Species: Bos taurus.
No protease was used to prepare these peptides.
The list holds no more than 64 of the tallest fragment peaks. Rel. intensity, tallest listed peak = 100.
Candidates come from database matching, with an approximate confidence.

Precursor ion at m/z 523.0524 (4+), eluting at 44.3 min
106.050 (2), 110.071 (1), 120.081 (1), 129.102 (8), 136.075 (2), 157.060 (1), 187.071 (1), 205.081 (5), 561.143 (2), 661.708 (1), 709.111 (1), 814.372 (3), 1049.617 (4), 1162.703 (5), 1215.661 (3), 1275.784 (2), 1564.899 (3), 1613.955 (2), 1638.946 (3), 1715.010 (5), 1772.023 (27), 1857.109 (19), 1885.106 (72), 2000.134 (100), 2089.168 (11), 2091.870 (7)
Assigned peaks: F immonium 120.081; y2-H2O 187.071; y2 205.081; b14 1613.955; b15 1715.010; b16 1772.023; a17 1857.109; b17 1885.106; b18 2000.134
Top candidate: LQGNRIRSITKKAFTGLDA
Certainty: 0.90
Could also be: none found
Modifications: none; Calculated monoisotopic mass: 2088.1804 Da; Explained intensity: 80%; Protein: Leucine rich repeats and immunoglobulin like domains 3 (LRIG3, A0AAA9SF70); Taxon: Bos taurus; Precursor neutral mass: 2088.180 Da; Residues whose order the peaks leave open: L1-F14